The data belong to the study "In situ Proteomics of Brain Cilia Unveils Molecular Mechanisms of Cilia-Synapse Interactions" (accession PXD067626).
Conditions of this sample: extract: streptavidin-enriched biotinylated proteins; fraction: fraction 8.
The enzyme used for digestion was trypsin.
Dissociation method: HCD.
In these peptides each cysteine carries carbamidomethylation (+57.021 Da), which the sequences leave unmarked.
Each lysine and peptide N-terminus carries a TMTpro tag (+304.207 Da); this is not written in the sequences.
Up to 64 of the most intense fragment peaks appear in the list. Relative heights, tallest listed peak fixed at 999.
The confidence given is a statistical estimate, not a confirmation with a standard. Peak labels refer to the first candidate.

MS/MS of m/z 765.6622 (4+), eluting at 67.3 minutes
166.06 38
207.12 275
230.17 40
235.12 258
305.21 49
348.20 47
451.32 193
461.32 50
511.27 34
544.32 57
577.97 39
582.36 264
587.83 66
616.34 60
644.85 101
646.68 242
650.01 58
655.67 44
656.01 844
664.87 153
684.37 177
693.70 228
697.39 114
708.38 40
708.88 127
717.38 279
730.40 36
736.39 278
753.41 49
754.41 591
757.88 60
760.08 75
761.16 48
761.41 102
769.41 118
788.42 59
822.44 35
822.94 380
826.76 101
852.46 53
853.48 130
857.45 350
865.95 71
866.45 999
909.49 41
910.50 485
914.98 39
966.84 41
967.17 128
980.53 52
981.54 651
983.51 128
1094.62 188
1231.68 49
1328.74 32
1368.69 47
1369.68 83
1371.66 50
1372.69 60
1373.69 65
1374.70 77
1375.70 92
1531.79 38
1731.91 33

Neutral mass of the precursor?
M = (m/z − 1.00728) × 4 = 3058.620 Da.

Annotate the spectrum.
y1 451.32
y2 582.36
y3 697.39
y4 754.41
y5 853.48
y6 910.50
y7 981.54
y8 1094.62
y9 1231.68
y9^2+ 616.34
y10 1328.74
y10^2+ 664.87
y11^2+ 708.38
y13^2+ 822.44
b1 461.32
b7^2+ 544.32
b8^2+ 587.83
b9^2+ 644.85
b10^2+ 708.88
b11 1531.79
b12^2+ 822.94
b13 1731.91
b13^2+ 866.45
b14^2+ 914.98
b15^2+ 983.51
b15^3+ 656.01
b16^3+ 693.70
b17^3+ 717.38
b18^3+ 736.39
b19^3+ 769.41
b20^3+ 788.42
b21^3+ 826.76
b11-NH3^2+ 757.88
b13-H2O^2+ 857.45
precursor-H2O^4+ 761.16
precursor-NH3^4+ 761.41
int(PH-CO) 207.12
int(PH) 235.12
int(PHI) 348.20
tag ion 305.21

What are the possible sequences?
RPPMLTSSNQDLSPHIAGVGDMK
ID confidence: firm